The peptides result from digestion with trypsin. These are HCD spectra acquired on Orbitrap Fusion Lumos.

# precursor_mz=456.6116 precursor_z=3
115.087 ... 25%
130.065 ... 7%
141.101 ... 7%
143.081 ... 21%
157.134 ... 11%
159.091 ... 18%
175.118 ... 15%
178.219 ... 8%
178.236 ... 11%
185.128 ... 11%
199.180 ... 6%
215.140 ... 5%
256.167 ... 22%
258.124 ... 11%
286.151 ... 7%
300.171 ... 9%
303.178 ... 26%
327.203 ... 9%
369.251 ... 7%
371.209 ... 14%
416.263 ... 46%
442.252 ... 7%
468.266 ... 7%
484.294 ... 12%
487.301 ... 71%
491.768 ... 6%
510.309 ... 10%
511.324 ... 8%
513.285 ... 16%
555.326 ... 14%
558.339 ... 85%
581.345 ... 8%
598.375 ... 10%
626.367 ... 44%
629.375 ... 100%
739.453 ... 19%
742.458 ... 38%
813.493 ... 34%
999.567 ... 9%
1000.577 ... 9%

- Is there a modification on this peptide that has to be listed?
  No, there is none to report.

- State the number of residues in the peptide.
  Its length is 13 residues.

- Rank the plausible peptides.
    AALLWALAAALQR (very strong, 99%)

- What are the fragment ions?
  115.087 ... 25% a2
130.065 ... 7% none
141.101 ... 7% none
143.081 ... 21% b2
157.134 ... 11% int(AL-CO)
159.091 ... 18% immonium W
175.118 ... 15% y1
178.219 ... 8% none
178.236 ... 11% none
185.128 ... 11% int(AL)
199.180 ... 6% none
215.140 ... 5% none
256.167 ... 22% b3
258.124 ... 11% int(WA)
286.151 ... 7% y2-NH3
300.171 ... 9% int(LW)
303.178 ... 26% y2
327.203 ... 9% int(ALAA)
369.251 ... 7% b4
371.209 ... 14% int(LWA)
416.263 ... 46% y3
442.252 ... 7% none
468.266 ... 7% none
484.294 ... 12% int(ALLW)
487.301 ... 71% y4
491.768 ... 6% none
510.309 ... 10% none
511.324 ... 8% none
513.285 ... 16% none
555.326 ... 14% b5
558.339 ... 85% y5
581.345 ... 8% none
598.375 ... 10% a6
626.367 ... 44% b6
629.375 ... 100% y6
739.453 ... 19% b7
742.458 ... 38% y7
813.493 ... 34% y8
999.567 ... 9% y9
1000.577 ... 9% y9 isotope